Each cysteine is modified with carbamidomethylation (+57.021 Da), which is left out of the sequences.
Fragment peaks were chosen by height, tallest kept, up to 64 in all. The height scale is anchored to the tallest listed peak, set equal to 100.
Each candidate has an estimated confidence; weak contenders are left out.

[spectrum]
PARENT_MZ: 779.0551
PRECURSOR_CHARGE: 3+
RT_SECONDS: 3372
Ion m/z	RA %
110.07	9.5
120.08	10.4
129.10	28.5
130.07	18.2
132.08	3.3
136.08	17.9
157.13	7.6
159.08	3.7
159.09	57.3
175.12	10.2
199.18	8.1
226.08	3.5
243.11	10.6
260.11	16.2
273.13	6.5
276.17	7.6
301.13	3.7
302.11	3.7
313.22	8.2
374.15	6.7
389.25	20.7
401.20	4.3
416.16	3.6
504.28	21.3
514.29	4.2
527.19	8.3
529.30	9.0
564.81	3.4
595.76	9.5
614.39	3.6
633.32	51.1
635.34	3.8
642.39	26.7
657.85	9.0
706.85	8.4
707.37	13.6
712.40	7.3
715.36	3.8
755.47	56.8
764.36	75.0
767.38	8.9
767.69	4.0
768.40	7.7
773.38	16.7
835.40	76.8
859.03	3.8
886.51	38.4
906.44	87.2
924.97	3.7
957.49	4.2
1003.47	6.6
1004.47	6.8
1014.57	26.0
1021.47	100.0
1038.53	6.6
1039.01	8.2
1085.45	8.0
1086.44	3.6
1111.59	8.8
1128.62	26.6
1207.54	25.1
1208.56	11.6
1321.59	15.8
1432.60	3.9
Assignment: KLASEILMQNWDAAMEDLTR
ID confidence: confident
Alternative assignments: none found
Chemical formula: C100H163N27O33S2 | Mass error: +3.7 ppm | Explained intensity: 80% | Observed mass: 2334.143 Da
Fragment matches: y1+ at 175.12; y2+ at 276.17; y3+ at 389.25; y4+ at 504.28; y5+ at 633.32; y6+ at 764.36; y7+ at 835.40; y8+ at 906.44; y9+ at 1021.47; y10+ at 1207.54; y11+ at 1321.59; b3+ at 313.22; b5+ at 529.30; b6+ at 642.39; b7+ at 755.47; b8+ at 886.51; b9+ at 1014.57; b10+ at 1128.62; b10++ at 564.81; b11++ at 657.85; b12++ at 715.36; y9-H2O+ at 1003.47; y10-NH3++ at 595.76; b10-NH3+ at 1111.59; b12-NH3++ at 706.85; a6+ at 614.39; precursor-NH3+++ at 773.38; int(QN) at 243.11; int(MQ) at 260.11; int(NW-CO) at 273.13; int(NW) at 301.13; int(WD) at 302.11; int(MQN) at 374.15; int(LASE) at 401.20; int(NWD) at 416.16; imm. W at 159.09; y9-H2O+ 13C at 1004.47

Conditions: Organism of origin: Homo sapiens. Spectra were acquired by HCD fragmentation.